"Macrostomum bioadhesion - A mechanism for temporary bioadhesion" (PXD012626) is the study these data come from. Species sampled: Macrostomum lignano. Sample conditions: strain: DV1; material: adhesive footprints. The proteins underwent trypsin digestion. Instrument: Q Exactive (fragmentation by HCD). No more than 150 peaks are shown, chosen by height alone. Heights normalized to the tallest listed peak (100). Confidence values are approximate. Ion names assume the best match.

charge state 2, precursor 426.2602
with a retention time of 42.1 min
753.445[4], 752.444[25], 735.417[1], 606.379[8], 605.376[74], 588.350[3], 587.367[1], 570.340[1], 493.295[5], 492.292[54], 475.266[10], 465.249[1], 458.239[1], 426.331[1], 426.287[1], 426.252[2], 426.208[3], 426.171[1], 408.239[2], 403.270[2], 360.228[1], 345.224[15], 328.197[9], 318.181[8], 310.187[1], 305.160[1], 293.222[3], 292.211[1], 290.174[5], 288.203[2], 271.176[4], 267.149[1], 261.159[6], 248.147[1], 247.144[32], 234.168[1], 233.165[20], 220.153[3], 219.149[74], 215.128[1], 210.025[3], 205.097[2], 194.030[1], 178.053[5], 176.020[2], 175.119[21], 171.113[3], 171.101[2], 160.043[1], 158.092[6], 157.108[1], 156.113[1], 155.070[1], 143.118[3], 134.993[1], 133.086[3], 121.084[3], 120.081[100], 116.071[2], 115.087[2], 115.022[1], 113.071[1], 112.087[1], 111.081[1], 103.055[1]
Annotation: 112.09 -> immonium R-NH3, 120.08 -> immonium F, 121.08 -> immonium F isotope, 143.12 -> internal GL-CO, 157.11 -> y1-H2O, 158.09 -> y1-NH3, 171.11 -> internal GL, 175.12 -> y1, 205.10 -> internal FG, 219.15 -> a2, 220.15 -> a2 isotope, 233.17 -> internal FI-CO, 234.17 -> internal FI-CO isotope, 247.14 -> b2, 248.15 -> b2 isotope, 261.16 -> internal FI, 271.18 -> y2-NH3, 288.20 -> y2, 318.18 -> internal IFG, 328.20 -> y3-NH3, 345.22 -> y3, 360.23 -> b3, 465.25 -> internal FIFG, 475.27 -> y4-NH3, 492.29 -> y4, 493.30 -> y4 isotope, 588.35 -> y5-NH3, 605.38 -> y5, 606.38 -> y5 isotope, 735.42 -> y6-NH3, 752.44 -> y6, 753.45 -> y6 isotope
Top candidate: VFIFGLR
Estimated probability: 0.99
Other candidates: none
Modified residues: none
Calculated mass: 850.5065 Da
Share of listed intensity explained: 90%
Backbone bonds with an ion: 6 of 6
Precursor neutral mass: 850.506 Da
Residues the ladder does not order: none